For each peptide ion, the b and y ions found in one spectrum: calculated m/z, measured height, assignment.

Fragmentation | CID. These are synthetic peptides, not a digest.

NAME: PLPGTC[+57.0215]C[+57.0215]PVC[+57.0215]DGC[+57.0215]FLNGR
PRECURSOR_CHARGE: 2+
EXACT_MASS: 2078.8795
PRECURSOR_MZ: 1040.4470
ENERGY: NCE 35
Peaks
459.2674|10 <y4>
606.3358|10 <y5>
786.3273|20 <b7>
807.8176|20 <y13++>
823.3879|100 <y7>
858.3415|10 <y14++>
935.3786|999 <y16++>
938.4149|20 <y8>
982.4485|20 <b9>
991.9206|30 <y17++>
1098.4456|30 <y9>
1257.5061|50 <b11>
1294.5667|70 <y11>
1454.5974|30 <y12>
1614.6281|20 <y13>

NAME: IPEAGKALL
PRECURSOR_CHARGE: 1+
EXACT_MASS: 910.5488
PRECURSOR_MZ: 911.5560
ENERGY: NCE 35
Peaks
340.1867|20 <b3>
411.2238|30 <b4>
444.3181|20 <y4>
468.2453|30 <b5>
501.3395|40 <y5>
572.3766|100 <y6>
596.3402|350 <b6>
667.3774|360 <b7>
701.4192|60 <y7>
780.4614|999 <b8>
798.4720|100 <y8>

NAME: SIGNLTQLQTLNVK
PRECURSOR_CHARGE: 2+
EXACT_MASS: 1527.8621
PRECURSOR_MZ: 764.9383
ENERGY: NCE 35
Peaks
246.1812|50 <y2>
360.2242|320 <y3>
372.1878|50 <b4>
473.3082|180 <y4>
485.2718|170 <b5>
522.8060|30 <y9++>
574.3559|470 <y5>
579.3481|20 <y10++>
586.3195|50 <b6>
636.3695|40 <y11++>
664.8802|300 <y12++>
702.4145|559 <y6>
714.3781|80 <b7>
721.4223|20 <y13++>
815.4985|559 <y7>
827.4622|100 <b8>
943.5571|490 <y8>
955.5208|130 <b9>
1044.6047|999 <y9>
1056.5684|60 <b10>
1157.6888|150 <y10>
1169.6525|110 <b11>
1271.7318|30 <y11>
1283.6954|70 <b12>
1328.7533|130 <y12>
1382.7638|100 <b13>